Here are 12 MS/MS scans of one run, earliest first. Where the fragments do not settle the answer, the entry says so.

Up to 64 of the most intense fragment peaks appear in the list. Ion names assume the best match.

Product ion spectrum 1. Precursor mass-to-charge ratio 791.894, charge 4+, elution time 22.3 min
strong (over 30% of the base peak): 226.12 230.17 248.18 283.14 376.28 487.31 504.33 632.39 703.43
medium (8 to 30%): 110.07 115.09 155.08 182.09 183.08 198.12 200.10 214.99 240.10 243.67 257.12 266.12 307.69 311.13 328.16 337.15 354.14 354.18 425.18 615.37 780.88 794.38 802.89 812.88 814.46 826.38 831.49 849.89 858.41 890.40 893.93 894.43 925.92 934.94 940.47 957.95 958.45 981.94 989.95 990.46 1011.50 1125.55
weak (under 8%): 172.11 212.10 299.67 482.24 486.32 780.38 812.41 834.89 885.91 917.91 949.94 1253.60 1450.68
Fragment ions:
Imm-H: 110.07
whole tag: 230.17
int NAA: 257.12
int PQG: 283.14
int QAQ: 328.16
int QPQ: 354.18
y1: 376.28
int PQGAQ: 482.24
y2-H2O: 486.32
y2-NH3: 487.31
y2: 504.33
y3-NH3: 615.37
y3: 632.39
y4: 703.43
b6-NH3: 812.41
y5-NH3: 814.46
y5: 831.49
b7-NH3: 940.47
b8-NH3: 1011.50
b9-NH3: 1125.55
b10-NH3: 1253.60
Proposed sequence: (+229.16)-QQNAASQANQMN(+0.98)HQAQPQGAQAQQK(+229.16)
Est. probability: 0.15
Not ruled out: (+229.16)-QQNAASQANQMNHQAQPQ(+0.98)GAQAQQK(+229.16), 0.10; (+229.16)-QQN(+0.98)AASQANQMNHQAQPQGAQAQQK(+229.16), 0.10; (+229.16)-Q(+0.98)QNAASQANQMNHQAQPQGAQAQQK(+229.16), 0.05; something else, 0.60

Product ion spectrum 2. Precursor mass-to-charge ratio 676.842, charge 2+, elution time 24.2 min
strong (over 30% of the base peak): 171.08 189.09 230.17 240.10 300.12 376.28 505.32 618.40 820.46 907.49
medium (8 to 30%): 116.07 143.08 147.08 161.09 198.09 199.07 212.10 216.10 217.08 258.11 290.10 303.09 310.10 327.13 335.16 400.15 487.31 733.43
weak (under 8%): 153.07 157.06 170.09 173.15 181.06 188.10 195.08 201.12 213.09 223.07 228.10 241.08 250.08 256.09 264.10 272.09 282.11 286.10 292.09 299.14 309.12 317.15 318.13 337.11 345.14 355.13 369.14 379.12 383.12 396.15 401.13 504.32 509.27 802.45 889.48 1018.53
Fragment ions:
a2: 161.09
b2-H2O: 171.08
int QS-CO: 188.10
b2: 189.09
int QS-H2O: 198.09
int SE-H2O: 199.07
int QS: 216.10
int SE: 217.08
whole tag: 230.17
int EQ-H2O: 240.10
int EQ: 258.11
int SSD-H2O: 272.09
int SSD: 290.10
b3-H2O: 300.12
b3: 318.13
int SEQ-H2O: 327.13
int SEQ: 345.14
y1: 376.28
y2-H2O: 487.31
y2: 505.32
y7-H2O(2+): 509.27
y3: 618.40
y4: 733.43
y5-H2O: 802.45
y5: 820.46
y6-H2O: 889.48
y6: 907.49
y7-NH3: 1018.53
Proposed sequence: TSEQSSDIEK(+229.16)
Est. probability: 0.99
Not ruled out: n/a
Modifications: a TMT 6/10/11-plex tag on K10; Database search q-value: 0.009

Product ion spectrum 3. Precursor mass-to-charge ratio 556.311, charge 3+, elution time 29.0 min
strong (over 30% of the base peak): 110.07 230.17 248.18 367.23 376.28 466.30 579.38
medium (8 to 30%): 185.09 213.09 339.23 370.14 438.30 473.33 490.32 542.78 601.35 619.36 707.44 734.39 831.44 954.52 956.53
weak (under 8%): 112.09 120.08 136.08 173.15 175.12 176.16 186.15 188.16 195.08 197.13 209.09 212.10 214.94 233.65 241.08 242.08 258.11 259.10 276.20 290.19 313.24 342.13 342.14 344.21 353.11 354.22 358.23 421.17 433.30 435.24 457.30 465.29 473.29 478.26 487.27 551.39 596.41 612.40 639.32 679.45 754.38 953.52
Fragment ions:
Imm-H: 110.07
int PN(+0.98)-CO: 185.09
int PN(+0.98): 213.09
whole tag: 230.17
b2(2+): 233.65
int QE: 258.11
b3(2+): 290.19
a1: 339.23
int EPN(+0.98): 342.13
b4(2+): 354.22
b1: 367.23
y1: 376.28
a2: 438.30
b2: 466.30
y2-NH3: 473.29
y2: 490.32
a3: 551.39
b3: 579.38
y3-H2O: 601.35
y3: 619.36
a4: 679.45
b4: 707.44
y4: 734.39
y5: 831.44
Proposed sequence: (+229.16)-HVLQEPN(+0.98)ENK(+229.16)
Est. probability: 0.90
Not ruled out: n/a
Modifications: a TMT 6/10/11-plex tag on the N-terminus, deamidation on N7 and a TMT 6/10/11-plex tag on K10

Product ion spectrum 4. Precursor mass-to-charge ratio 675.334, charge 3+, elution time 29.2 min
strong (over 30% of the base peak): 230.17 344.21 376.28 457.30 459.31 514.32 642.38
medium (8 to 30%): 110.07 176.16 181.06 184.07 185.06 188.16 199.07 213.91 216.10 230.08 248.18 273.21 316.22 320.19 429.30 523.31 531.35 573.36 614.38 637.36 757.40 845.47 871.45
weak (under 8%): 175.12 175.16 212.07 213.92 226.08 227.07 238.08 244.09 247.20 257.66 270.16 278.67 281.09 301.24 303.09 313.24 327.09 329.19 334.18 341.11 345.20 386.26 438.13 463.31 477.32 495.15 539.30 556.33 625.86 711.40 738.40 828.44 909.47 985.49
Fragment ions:
int NT: 216.10
int N(+0.98)N: 230.08
whole tag: 230.17
int QN(+0.98): 244.09
a1: 316.22
b1: 344.21
y1: 376.28
a2: 429.30
b2: 457.30
y2-CH4SO: 459.31
b3: 514.32
y2: 523.31
y3-CH4SO: 573.36
a4: 614.38
y3: 637.36
b4: 642.38
y4: 738.40
b5: 757.40
y6-CH4SO: 845.47
b6: 871.45
y6: 909.47
b7: 985.49
Proposed sequence: (+229.16)-NLGQN(+0.98)NNEGNTNM(+15.99)K(+229.16) picked at isotope +1
Est. probability: 0.85
Not ruled out: something else, 0.15
Modifications: a TMT 6/10/11-plex tag on the N-terminus, deamidation on N5, oxidation on M13 and a TMT 6/10/11-plex tag on K14

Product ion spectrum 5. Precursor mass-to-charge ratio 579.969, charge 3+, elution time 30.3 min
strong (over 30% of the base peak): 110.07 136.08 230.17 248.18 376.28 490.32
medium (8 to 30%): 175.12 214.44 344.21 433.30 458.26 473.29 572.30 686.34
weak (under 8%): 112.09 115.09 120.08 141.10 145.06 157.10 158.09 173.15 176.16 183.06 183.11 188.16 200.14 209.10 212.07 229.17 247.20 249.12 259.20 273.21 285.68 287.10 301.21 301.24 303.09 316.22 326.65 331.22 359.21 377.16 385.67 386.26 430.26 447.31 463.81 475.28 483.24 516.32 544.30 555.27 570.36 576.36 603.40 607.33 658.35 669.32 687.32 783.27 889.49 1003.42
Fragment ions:
Imm-Y: 136.08
whole tag: 230.17
int N(+0.98)GN: 287.10
a1: 316.22
b1: 344.21
y1: 376.28
a2: 430.26
b2: 458.26
y2-NH3: 473.29
y2: 490.32
a3: 544.30
b3-NH3: 555.27
b3: 572.30
y3: 603.40
a4: 658.35
b4-NH3: 669.32
b4: 686.34
y6: 889.49
Proposed sequence: (+229.16)-NNNNYN(+0.98)GNINK(+229.16)
Est. probability: 0.85
Not ruled out: (+229.16)-NNNNYNGN(+0.98)INK(+229.16), 0.05
Modifications: a TMT 6/10/11-plex tag on the N-terminus, deamidation on N6 and a TMT 6/10/11-plex tag on K11

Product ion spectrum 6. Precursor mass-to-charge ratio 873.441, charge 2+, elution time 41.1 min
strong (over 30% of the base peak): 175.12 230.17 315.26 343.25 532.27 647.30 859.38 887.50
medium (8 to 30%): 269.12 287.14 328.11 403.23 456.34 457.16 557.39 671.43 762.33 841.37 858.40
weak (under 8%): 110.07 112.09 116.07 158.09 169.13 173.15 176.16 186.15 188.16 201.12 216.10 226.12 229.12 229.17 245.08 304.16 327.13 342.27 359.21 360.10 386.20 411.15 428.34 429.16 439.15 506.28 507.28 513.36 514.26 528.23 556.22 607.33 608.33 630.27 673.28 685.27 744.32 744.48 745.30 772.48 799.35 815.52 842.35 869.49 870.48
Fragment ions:
Imm-R-NH3: 112.09
y1-NH3: 158.09
y1: 175.12
int EV-CO: 201.12
int TN: 216.10
int EV: 229.12
whole tag: 230.17
int DE: 245.08
y2-NH3: 287.14
y2: 304.16
a1: 315.26
int DPN(+0.98): 328.11
b1: 343.25
int N(+0.98)DE: 360.10
y3-NH3: 386.20
y3: 403.23
a2: 428.34
int TDPN(+0.98): 429.16
b2: 456.34
int PN(+0.98)DE: 457.16
y4-H2O: 514.26
y4: 532.27
int PN(+0.98)DEV: 556.22
b3: 557.39
y5-NH3: 630.27
y5: 647.30
b4: 671.43
int PN(+0.98)DEVE: 685.27
y6-H2O: 744.32
a5: 744.48
y6-NH3: 745.30
y6: 762.33
b5: 772.48
y7-H2O: 841.37
y7-NH3: 842.35
y7: 859.38
b6-H2O: 869.49
b6-NH3: 870.48
b6: 887.50
Proposed sequence: (+229.16)-ILTNTDPN(+0.98)DEVER
Est. probability: 0.99
Not ruled out: n/a
Modifications: a TMT 6/10/11-plex tag on the N-terminus and deamidation on N8; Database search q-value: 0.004

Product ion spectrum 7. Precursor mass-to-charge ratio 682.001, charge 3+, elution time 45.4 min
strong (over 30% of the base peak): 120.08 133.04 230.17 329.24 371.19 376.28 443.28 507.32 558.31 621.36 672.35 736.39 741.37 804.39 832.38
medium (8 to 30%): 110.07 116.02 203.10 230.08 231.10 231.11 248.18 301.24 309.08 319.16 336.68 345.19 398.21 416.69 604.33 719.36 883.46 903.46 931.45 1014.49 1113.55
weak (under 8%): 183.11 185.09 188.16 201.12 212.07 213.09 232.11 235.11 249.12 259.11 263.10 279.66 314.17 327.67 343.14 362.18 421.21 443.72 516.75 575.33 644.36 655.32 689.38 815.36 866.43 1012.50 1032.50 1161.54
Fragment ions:
Imm-F: 120.08
Imm-C(cam): 133.04
int VT-H2O: 183.11
int VT: 201.12
int TE-CO: 203.10
int TE-H2O: 213.09
int ND: 230.08
whole tag: 230.17
int TE: 231.10
int FN(+0.98)-CO: 235.11
int FN(+0.98): 263.10
a1: 301.24
b1: 329.24
y1: 376.28
b2: 443.28
y2: 507.32
b3: 558.31
y3-NH3: 604.33
y3: 621.36
a4: 644.36
b4-NH3: 655.32
b4: 672.35
y4-NH3: 719.36
y4: 736.39
a5: 804.39
b5-NH3: 815.36
b5: 832.38
y5-NH3: 866.43
y5: 883.46
a6: 903.46
b6: 931.45
y6: 1012.50
b7-H2O: 1014.49
b7: 1032.50
y7: 1113.55
b8: 1161.54
Proposed sequence: (+229.16)-VNDNC(+57.02)VTEFN(+0.98)NMK(+229.16)
Est. probability: 0.95
Not ruled out: n/a
Modifications: a TMT 6/10/11-plex tag on the N-terminus, carbamidomethylation on C5, deamidation on N10 and a TMT 6/10/11-plex tag on K13; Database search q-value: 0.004

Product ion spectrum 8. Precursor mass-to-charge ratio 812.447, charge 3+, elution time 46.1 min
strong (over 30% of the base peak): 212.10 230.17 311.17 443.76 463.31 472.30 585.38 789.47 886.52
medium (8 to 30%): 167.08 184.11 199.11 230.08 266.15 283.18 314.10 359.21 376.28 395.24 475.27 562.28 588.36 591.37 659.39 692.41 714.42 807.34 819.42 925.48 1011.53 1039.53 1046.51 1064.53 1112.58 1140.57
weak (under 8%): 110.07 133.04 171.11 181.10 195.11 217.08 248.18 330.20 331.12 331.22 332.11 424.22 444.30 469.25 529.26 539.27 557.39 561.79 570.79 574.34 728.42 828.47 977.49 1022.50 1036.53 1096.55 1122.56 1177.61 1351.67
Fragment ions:
int TP-CO: 171.11
int TP-H2O: 181.10
int PN-CO: 184.11
int PP: 195.11
int TP: 199.11
int PN: 212.10
whole tag: 230.17
int PNV: 311.17
a1: 331.22
b1: 359.21
y1: 376.28
y5(2+): 395.24
int PPTQ: 424.22
y6(2+): 443.76
a2: 444.30
y2: 463.31
b2: 472.30
a3: 557.39
y3-NH3: 574.34
b3: 585.38
y3: 591.37
y4: 692.41
b4: 714.42
y5: 789.47
b5: 828.47
y6: 886.52
b6: 925.48
a7: 1011.53
b7-NH3: 1022.50
b7: 1039.53
a8: 1112.58
b8-H2O: 1122.56
b8: 1140.57
b10: 1351.67
Proposed sequence: (+229.16)-ELIENN(-17.03)NTPNVVPPTQSK(+229.16)
Est. probability: 0.65
Not ruled out: (+229.16)-ELIENNN(-17.03)TPNVVPPTQSK(+229.16), 0.05; something else, 0.30
These differ only in where the modification sits.

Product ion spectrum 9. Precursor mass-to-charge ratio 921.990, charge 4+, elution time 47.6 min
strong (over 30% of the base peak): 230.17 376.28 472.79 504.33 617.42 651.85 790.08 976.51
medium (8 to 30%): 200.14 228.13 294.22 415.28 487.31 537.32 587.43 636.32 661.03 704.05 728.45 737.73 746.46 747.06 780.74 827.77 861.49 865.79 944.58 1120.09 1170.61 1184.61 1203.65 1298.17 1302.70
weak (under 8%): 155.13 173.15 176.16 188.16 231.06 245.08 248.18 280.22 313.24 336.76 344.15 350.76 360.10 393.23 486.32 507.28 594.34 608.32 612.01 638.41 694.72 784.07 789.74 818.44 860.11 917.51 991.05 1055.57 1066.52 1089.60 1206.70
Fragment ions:
int IN-CO: 200.14
int IN: 228.13
whole tag: 230.17
int DD: 231.06
int ED: 245.08
b1(2+): 294.22
int IDD: 344.15
b2(2+): 350.76
int DDE: 360.10
y1: 376.28
b3(2+): 415.28
b4(2+): 472.79
y2-H2O: 486.32
y2-NH3: 487.31
y2: 504.33
b5(2+): 537.32
b1: 587.43
b6(2+): 594.34
b10(3+): 612.01
y3: 617.42
b7(2+): 651.85
b11(3+): 661.03
b12(3+): 704.05
y4-H2O: 728.45
y4: 746.46
b13(3+): 747.06
b14(3+): 790.08
b15(3+): 827.77
y5: 861.49
b16(3+): 865.79
b10(2+): 917.51
b4: 944.58
y6: 976.51
b11(2+): 991.05
b12(2+): 1055.57
y7: 1089.60
b13(2+): 1120.09
b14(2+): 1184.61
y8: 1203.65
b16(2+): 1298.17
b7: 1302.70
Proposed sequence: (+229.16)-K(+229.16)IEDENDSSK(+229.16)FEEEINIDDEIQK(+229.16) picked at isotope +1
Est. probability: 0.99
Not ruled out: n/a
Modifications: a TMT 6/10/11-plex tag on the N-terminus, a TMT 6/10/11-plex tag on K1, a TMT 6/10/11-plex tag on K10 and a TMT 6/10/11-plex tag on K23; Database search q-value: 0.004

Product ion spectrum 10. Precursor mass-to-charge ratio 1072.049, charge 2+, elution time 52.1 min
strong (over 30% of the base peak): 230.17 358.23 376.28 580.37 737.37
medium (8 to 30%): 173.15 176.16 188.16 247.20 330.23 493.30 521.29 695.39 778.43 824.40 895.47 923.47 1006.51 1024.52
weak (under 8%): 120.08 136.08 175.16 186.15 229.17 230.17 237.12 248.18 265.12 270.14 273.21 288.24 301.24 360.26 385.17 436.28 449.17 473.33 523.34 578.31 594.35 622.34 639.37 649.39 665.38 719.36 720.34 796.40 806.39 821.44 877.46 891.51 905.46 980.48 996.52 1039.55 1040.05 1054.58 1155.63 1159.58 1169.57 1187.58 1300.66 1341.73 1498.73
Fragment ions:
Imm-F: 120.08
Imm-Y: 136.08
whole tag: 230.17
int YT-CO: 237.12
int YT: 265.12
a1: 330.23
b1: 358.23
y1: 376.28
a2: 493.30
b2: 521.29
y2: 523.34
y3: 580.37
a3: 594.35
b3: 622.34
y4: 695.39
b4-H2O: 719.36
b4-NH3: 720.34
b4: 737.37
y5-CH4SO: 778.43
a5: 796.40
b5-H2O: 806.39
b5: 824.40
y6-CH4SO: 891.51
a6: 895.47
b6-H2O: 905.46
b6: 923.47
a7: 996.52
b7-H2O: 1006.51
b7: 1024.52
p-CH4SO(2+): 1039.55
p-CH4SO(2+) M+1: 1040.05
y7-CH4SO: 1054.58
y8-CH4SO: 1155.63
a8: 1159.58
b8-H2O: 1169.57
b8: 1187.58
b9: 1300.66
y10-CH4SO: 1341.73
b11-CH4SO: 1498.73
Proposed sequence: (+229.16)-QYTDSVTYLM(+15.99)DGFK(+229.16) picked at isotope +1
Est. probability: 0.99
Not ruled out: n/a
Modifications: a TMT 6/10/11-plex tag on the N-terminus, oxidation on M10 and a TMT 6/10/11-plex tag on K14; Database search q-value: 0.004

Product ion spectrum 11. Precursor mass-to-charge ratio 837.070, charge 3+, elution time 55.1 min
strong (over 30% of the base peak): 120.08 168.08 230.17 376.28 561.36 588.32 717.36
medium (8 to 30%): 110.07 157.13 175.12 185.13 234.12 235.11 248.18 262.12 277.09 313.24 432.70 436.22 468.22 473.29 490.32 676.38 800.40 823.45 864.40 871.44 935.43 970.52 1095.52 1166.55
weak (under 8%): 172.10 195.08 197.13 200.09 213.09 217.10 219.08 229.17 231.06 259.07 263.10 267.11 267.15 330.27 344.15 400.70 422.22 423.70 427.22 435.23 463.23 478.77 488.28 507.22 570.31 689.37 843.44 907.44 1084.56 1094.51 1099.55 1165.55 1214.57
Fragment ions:
Imm-F: 120.08
int AL-CO: 157.13
int AL: 185.13
int M(+15.99)A: 219.08
whole tag: 230.17
int DD: 231.06
int FN-CO: 234.12
int DF-CO: 235.11
int EM(+15.99)-H2O: 259.07
int FN: 262.12
int DF: 263.10
int EM(+15.99): 277.09
a1: 330.27
int LDD: 344.15
y1: 376.28
b5-H2O(2+): 423.70
b5(2+): 432.70
b6(2+): 468.22
b2: 473.29
y2: 490.32
y3: 561.36
b3-H2O: 570.31
b3: 588.32
y4: 676.38
a4: 689.37
b4: 717.36
b5-CH4SO: 800.40
y5: 823.45
b5: 864.40
b6-CH4SO: 871.44
a6: 907.44
b6: 935.43
y6: 970.52
y7: 1084.56
b8-CH4SO: 1099.55
b9-CH4SO: 1214.57
Proposed sequence: K(+229.16)DDEM(+15.99)ALDDFNFFDANK(+229.16)
Est. probability: 0.99
Not ruled out: n/a
Modifications: a TMT 6/10/11-plex tag on K1, oxidation on M5 and a TMT 6/10/11-plex tag on K17; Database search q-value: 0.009

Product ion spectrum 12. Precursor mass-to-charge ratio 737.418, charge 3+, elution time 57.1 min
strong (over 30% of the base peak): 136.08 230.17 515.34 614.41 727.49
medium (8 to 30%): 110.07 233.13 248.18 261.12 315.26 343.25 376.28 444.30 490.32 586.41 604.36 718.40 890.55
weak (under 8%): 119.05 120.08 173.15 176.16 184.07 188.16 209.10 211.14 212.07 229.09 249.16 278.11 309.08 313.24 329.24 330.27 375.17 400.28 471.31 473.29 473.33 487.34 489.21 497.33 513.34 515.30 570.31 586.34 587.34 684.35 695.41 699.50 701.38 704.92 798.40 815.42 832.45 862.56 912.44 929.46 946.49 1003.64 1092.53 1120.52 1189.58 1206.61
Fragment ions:
Imm-Y: 136.08
int LP: 211.14
int NN: 229.09
whole tag: 230.17
int PY-CO: 233.13
int PY: 261.12
int YN: 278.11
a1: 315.26
b1: 343.25
int PYN: 375.17
y1: 376.28
b2: 444.30
y2-NH3: 473.29
a3: 487.34
int PYNN: 489.21
y2: 490.32
b3-H2O: 497.33
b3: 515.34
a4: 586.41
y3-NH3: 587.34
y3: 604.36
b4: 614.41
a5: 699.50
y4-NH3: 701.38
y4: 718.40
b5: 727.49
y5-NH3: 815.42
y5: 832.45
a6: 862.56
b6: 890.55
y6-NH3: 929.46
y6: 946.49
b7: 1003.64
y7-NH3: 1092.53
y8-NH3: 1189.58
y8: 1206.61
Proposed sequence: (+229.16)-ITAVLYLPYNNNNNK(+229.16) picked at isotope +1
Est. probability: 0.99
Not ruled out: n/a
Modifications: a TMT 6/10/11-plex tag on the N-terminus and a TMT 6/10/11-plex tag on K15; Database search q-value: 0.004

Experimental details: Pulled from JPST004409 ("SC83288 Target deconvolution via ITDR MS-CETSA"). Derived from Plasmodium falciparum. Target deconvolution of the antimalarial compound SC83288 in live Plasmodium falciparum using isothermal dose-response mass spectrometry cellular thermal shift assay (ITDR-MS-CETSA). Cells were treated with a 10-point drug concentration range plus DMSO, heated at one of four temperatures (37, 50, 55, 60 °C), and the dose series was multiplexed by TMT labelling and split into 20 high-pH fractions per temperature. Conditions of this sample: run type: fraction series; material: live cells; treatment: SC83288 dose series and vehicle (DMSO); thermal challenge temperature: 37 °C; TMT channels: 10-point SC83288 concentration range and DMSO; fraction: 8. Digestion enzyme: trypsin. Measured on Q Exactive (HCD).